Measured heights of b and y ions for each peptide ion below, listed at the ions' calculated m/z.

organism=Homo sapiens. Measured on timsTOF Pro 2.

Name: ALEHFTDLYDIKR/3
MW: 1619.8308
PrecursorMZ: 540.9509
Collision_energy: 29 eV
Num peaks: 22
303.2139 38 y2
404.2398 37 y6++
407.6901 43 b7++
416.2980 30 y3
451.2299 6 b4
461.7533 30 y7++
464.2322 19 b8++
531.3250 100 y4
585.8113 6 y9++
598.2984 39 b5
654.3408 76 y10++
694.3882 28 y5
699.3461 6 b6
718.8621 21 y11++
775.4041 41 y12++
807.4723 35 y6
814.3730 34 b7
922.4993 18 y7
927.4570 21 b8
1023.5469 37 y8
1170.6154 14 y9
1205.5474 17 b10

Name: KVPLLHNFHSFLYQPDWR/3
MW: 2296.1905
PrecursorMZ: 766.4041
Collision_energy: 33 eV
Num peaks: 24
361.1983 40 y2
475.2845 32 b8++
543.8140 38 b9++
551.3915 9 b5
573.2780 44 y4
587.3300 32 b10++
660.8642 35 b11++
674.8253 29 y10++
701.3365 10 y5
717.4062 8 b12++
798.9379 21 b13++
862.9672 25 b14++
864.3999 47 y6
873.9104 42 y13++
930.4525 18 y14++
969.0071 9 b16++
977.4839 9 y7
986.9945 8 y15++
1035.5209 100 y16++
1085.0551 36 y17++
1124.5524 28 y8
1211.5844 16 y9
1320.7212 8 b11
1348.6433 18 y10

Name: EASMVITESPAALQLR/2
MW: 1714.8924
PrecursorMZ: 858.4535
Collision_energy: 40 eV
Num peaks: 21
288.1190 39 b3
288.2030 27 y2
416.2616 84 y3
419.1595 27 b4
518.2279 94 b5
529.3456 12 y4
600.3828 19 y5
631.3120 36 b6
671.4199 9 y6
732.3597 9 b7
768.4727 81 y7
855.5047 33 y8
861.4022 23 b8
948.4343 4 b9
984.5472 48 y9
1085.5950 100 y10
1116.5242 4 b11
1187.5613 10 b12
1198.6790 72 y11
1297.7474 19 y12
1515.8199 8 y14

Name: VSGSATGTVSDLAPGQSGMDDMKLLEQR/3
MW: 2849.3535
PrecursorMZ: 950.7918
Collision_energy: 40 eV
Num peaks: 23
331.1612 15 b4
402.1983 81 b5
432.2201 32 y3
545.3042 27 y4
658.3882 63 y5
661.3151 25 b8
711.8394 18 y12++
760.3835 46 b9
852.9058 39 y15++
888.4244 41 y16++
962.4425 46 b11
1002.4799 100 y18++
1045.9958 15 y19++
1075.5266 13 b12
1095.5302 53 y20++
1146.0540 14 y21++
1146.5637 39 b13
1147.5776 15 y9
1174.5647 29 y22++
1225.0885 14 y23++
1260.6071 41 y24++
1332.6338 14 y26++
1607.7516 49 y14

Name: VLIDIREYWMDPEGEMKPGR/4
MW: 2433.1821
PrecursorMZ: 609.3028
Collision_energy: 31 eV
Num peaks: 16
329.1932 24 y3
387.7000 38 y7++
441.2708 10 b4
452.2213 52 y8++
457.2881 52 y4
500.7477 100 y9++
558.2611 29 y10++
588.3286 15 y5
623.7814 72 y11++
710.4559 12 b6
717.3712 24 y6
774.3927 34 y7
903.4353 25 y8
997.4666 32 y16++
1000.4880 38 y9
1115.5150 29 y10

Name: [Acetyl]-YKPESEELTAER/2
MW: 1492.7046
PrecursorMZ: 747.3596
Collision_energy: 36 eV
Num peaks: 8
304.1616 16 y2
375.1987 37 y3
589.3304 16 y5
718.3730 36 y6
847.4156 14 y7
934.4476 31 y8
1063.4902 7 y9
1160.5430 100 y10

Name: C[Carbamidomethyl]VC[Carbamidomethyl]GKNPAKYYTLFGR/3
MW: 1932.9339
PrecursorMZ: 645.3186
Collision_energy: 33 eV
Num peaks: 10
524.2847 35 y8++
593.3406 22 y5
605.2534 28 b5
719.2963 47 b6
756.4039 100 y6
837.9247 38 y14++
919.4672 40 y7
1118.5994 42 y9
1215.6521 13 y10
1329.6949 22 y11

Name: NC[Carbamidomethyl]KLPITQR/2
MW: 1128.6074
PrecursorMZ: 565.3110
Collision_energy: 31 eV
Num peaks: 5
275.0808 37 b2
403.1758 7 b3
614.3621 100 y5
727.4461 41 y6
855.5411 58 y7